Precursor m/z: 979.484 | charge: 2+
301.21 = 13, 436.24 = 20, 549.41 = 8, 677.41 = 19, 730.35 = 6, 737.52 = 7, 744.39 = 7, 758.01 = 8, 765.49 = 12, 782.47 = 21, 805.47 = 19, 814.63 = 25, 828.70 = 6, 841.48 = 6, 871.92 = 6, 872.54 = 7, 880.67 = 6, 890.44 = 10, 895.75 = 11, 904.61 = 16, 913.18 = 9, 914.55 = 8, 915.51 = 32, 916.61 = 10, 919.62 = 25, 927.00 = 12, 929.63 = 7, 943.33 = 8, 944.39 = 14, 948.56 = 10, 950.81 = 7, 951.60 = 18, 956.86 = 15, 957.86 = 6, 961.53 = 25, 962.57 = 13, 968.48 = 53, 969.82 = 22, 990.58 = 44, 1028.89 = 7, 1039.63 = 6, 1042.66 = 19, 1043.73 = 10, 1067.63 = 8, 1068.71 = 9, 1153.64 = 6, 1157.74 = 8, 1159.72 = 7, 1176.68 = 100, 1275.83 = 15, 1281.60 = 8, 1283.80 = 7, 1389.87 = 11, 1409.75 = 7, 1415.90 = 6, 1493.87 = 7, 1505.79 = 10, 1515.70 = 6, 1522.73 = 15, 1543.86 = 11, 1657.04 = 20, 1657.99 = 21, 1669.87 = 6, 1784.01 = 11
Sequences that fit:
#1 LYEYNVWANQQIFNR: 0.99
Mods: none
Monoisotopic mass: 1956.9482 Da
Explained intensity: 47%
Backbone bonds with an ion: 12 of 14
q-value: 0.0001
Taxon: Bacillus subtilis
Fragment assignments:
436.24	y3
549.41	y4
677.41	y5
765.49	b6-NH3
782.47	b6
805.47	y6
841.48	y13²⁺
919.62	y7
968.48	b7
990.58	y8
1039.63	b8
1153.64	b9
1159.72	y9-NH3
1176.68	y9
1275.83	y10
1281.60	b10
1389.87	y11
1409.75	b11
1505.79	b12-NH3
1522.73	b12
1669.87	b13
1784.01	b14

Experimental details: Derived from Bacillus subtilis subsp. subtilis str. 168. The digestion used trypsin. MS/MS fragmentation: CID. Fragment tolerance: 0.5 m/z.